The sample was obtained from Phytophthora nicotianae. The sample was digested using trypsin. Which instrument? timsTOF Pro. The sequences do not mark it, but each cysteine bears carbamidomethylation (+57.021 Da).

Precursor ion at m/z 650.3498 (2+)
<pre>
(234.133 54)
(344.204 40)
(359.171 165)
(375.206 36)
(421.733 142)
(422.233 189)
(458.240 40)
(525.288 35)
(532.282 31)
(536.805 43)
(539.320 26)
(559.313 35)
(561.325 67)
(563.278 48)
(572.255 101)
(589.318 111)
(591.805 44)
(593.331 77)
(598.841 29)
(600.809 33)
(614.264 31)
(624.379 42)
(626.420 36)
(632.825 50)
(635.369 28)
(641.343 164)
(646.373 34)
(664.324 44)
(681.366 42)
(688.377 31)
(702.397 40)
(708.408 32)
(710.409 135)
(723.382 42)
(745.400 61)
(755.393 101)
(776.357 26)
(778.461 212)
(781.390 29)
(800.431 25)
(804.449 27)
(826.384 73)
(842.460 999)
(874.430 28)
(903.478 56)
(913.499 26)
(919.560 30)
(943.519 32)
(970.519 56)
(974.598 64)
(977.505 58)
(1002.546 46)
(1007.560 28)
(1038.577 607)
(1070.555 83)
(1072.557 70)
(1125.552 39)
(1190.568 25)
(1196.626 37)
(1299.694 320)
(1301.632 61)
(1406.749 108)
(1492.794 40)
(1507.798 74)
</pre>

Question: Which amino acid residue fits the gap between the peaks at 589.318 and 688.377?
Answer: The gap is 99.059, which matches valine (V), residue mass 99.068.

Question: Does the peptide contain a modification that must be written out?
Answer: Yep: oxidation on M11.

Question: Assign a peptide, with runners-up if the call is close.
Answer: NFPVPGVGPIM[Oxidation]R
Conf.: 99%
Other contenders: none close

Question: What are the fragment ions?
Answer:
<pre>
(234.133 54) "n/a"
(344.204 40) "n/a"
(359.171 165) "b3"
(375.206 36) "n/a"
(421.733 142) "y8^2"
(422.233 189) "n/a"
(458.240 40) "b4"
(525.288 35) "n/a"
(532.282 31) "y4"
(536.805 43) "n/a"
(539.320 26) "n/a"
(559.313 35) "n/a"
(561.325 67) "y11-CH4SO^2"
(563.278 48) "n/a"
(572.255 101) "n/a"
(589.318 111) "y5"
(591.805 44) "n/a"
(593.331 77) "y11^2"
(598.841 29) "n/a"
(600.809 33) "n/a"
(614.264 31) "n/a"
(624.379 42) "y6-CH4SO"
(626.420 36) "n/a"
(632.825 50) "n/a"
(635.369 28) "n/a"
(641.343 164) "precursor-H2O^2"
(646.373 34) "n/a"
(664.324 44) "n/a"
(681.366 42) "n/a"
(688.377 31) "y6"
(702.397 40) "n/a"
(708.408 32) "n/a"
(710.409 135) "n/a"
(723.382 42) "n/a"
(745.400 61) "y7"
(755.393 101) "n/a"
(776.357 26) "n/a"
(778.461 212) "y8-CH4SO"
(781.390 29) "n/a"
(800.431 25) "n/a"
(804.449 27) "n/a"
(826.384 73) "n/a"
(842.460 999) "y8"
(874.430 28) "n/a"
(903.478 56) "n/a"
(913.499 26) "n/a"
(919.560 30) "n/a"
(943.519 32) "n/a"
(970.519 56) "n/a"
(974.598 64) "n/a"
(977.505 58) "n/a"
(1002.546 46) "n/a"
(1007.560 28) "n/a"
(1038.577 607) "y10"
(1070.555 83) "n/a"
(1072.557 70) "n/a"
(1125.552 39) "n/a"
(1190.568 25) "n/a"
(1196.626 37) "n/a"
(1299.694 320) "precursor"
(1301.632 61) "n/a"
(1406.749 108) "n/a"
(1492.794 40) "n/a"
(1507.798 74) "n/a"
</pre>

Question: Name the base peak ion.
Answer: m/z 842.460 = y8; the last 8 residues (PGVGPIMR), charge 1+.

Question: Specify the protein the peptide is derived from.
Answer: Acyl-coenzyme A dehydrogenase (L917_18051, W2KAS3), residues 626 to 637; it is shared, with other genes numbering 5.

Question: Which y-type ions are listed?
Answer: y4, y5, y6, y7, y8, y10 and y11.

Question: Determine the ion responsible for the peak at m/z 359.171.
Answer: What appears at m/z 359.171 is b3, namely the first 3 residues (NFP), charge 1+.